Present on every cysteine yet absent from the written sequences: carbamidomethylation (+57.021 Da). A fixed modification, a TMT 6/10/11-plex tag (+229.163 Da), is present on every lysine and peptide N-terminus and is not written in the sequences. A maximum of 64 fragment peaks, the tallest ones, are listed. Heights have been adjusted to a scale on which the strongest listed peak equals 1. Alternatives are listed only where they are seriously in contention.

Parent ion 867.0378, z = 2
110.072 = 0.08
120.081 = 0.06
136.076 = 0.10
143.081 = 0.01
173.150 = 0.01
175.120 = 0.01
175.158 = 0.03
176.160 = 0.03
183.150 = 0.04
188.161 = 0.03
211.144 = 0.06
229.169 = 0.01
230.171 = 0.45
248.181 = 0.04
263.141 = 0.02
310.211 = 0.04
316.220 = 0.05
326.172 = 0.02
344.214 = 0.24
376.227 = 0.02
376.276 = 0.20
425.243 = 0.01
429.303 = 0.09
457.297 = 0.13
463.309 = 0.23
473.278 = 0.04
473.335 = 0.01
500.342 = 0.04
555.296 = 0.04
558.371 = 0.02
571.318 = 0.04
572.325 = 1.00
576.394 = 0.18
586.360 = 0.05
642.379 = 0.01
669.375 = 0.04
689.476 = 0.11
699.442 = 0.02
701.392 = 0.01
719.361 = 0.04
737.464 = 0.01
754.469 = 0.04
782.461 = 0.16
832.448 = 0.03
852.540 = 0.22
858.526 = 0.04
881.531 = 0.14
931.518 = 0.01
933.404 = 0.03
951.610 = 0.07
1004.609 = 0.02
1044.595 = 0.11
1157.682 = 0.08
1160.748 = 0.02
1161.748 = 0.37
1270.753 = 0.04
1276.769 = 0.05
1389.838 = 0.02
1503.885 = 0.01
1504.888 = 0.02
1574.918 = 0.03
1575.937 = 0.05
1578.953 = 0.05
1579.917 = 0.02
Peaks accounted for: 376.276: y1; 463.309: y2; 576.394: y3; 689.476: y4; 852.540: y5; 951.610: y6; 1161.748: y8; 1276.769: y9; 344.214: b1; 457.297: b2; 572.325: b3; 669.375: b4; 782.461: b5; 881.531: b6; 1044.595: b7; 1157.682: b8; 1270.753: b9; 555.296: b3-NH3; 316.220: a1; 429.303: a2; 754.469: a5; 858.526: parent-NH3++; 183.150: int(PL-CO); 211.144: int(PL); 263.141: int(VY); 310.211: int(PLV); 326.172: int(LDP); 376.227: int(LVY); 425.243: int(DPLV); 473.278: int(PLVY); 586.360: int(PLVYL); 699.442: int(PLVYLL); 136.076: imm(Y); 230.171: tag ion
Candidates:
- NLDPLVYLLSK: 0.99
PTMs: only the fixed ones
Theoretical neutral mass: 1732.0541 Da
Precursor mass error: +4.0 ppm
Organism: Homo sapiens
Order not fixed by the main ion series: none

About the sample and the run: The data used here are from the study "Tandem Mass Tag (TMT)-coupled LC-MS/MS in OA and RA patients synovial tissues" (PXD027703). Organism: Homo sapiens. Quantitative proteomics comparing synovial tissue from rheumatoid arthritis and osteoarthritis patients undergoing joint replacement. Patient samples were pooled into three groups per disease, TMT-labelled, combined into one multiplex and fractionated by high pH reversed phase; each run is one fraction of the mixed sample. Sample details: run type: fraction series; material: synovial tissue; mixed groups: rheumatoid arthritis pools and osteoarthritis pools; extract: high pH reversed-phase peptide fraction. The proteins had been digested by trypsin. Setup: Q Exactive, HCD.